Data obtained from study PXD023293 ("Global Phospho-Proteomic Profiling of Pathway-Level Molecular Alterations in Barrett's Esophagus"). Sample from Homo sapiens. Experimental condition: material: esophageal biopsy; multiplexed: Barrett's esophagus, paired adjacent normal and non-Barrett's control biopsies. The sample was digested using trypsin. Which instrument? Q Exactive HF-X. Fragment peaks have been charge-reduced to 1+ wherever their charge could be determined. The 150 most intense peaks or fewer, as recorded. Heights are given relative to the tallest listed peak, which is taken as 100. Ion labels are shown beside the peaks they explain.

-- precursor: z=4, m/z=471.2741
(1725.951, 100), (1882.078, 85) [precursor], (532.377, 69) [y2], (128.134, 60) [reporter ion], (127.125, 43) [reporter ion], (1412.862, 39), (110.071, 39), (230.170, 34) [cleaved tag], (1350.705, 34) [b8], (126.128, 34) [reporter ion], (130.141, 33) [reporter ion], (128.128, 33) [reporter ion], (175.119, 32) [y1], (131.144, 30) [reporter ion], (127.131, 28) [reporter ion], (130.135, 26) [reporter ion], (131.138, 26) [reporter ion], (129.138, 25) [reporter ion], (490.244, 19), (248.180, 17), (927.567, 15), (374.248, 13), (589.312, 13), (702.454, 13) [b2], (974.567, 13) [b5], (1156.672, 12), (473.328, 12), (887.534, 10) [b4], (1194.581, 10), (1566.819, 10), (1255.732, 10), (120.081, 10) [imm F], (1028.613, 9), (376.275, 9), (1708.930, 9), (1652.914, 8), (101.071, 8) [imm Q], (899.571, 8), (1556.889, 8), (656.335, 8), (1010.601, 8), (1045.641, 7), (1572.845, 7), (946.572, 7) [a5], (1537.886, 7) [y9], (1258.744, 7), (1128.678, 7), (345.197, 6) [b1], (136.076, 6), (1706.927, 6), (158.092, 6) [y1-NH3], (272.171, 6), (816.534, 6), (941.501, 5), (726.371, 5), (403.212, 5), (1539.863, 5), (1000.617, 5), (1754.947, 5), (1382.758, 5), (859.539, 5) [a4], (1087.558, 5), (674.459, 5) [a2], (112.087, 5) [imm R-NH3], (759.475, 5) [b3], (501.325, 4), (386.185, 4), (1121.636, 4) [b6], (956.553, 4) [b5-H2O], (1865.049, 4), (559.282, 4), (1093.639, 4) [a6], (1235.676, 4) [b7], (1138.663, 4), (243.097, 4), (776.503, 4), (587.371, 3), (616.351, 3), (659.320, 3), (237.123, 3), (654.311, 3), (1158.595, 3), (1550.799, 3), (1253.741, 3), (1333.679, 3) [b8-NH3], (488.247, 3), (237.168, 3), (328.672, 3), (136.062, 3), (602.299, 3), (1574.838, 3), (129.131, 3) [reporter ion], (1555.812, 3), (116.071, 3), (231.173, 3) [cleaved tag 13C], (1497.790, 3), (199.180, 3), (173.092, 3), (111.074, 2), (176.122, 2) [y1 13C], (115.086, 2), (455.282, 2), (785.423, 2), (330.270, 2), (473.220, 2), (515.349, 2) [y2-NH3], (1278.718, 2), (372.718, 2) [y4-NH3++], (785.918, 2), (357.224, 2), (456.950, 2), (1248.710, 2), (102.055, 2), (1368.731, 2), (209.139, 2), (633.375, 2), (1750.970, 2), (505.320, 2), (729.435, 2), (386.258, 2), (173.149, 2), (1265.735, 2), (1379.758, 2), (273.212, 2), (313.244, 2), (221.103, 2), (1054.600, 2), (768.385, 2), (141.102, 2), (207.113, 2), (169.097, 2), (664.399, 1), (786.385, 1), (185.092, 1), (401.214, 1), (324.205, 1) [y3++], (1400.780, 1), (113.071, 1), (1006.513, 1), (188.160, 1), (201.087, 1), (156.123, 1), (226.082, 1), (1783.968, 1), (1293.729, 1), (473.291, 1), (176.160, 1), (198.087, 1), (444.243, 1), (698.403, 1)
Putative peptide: [TMT6plex]-DK[TMT6plex]GQSFNDK[TMT6plex]R
Match confidence: firm, 99%
Close rivals: none
Molecular formula: C73[13C]12H139N20[15N]3O24
Error: -0.2 ppm
Intensity explained: 53%
Bond coverage: 9 of 9
Organism: Homo sapiens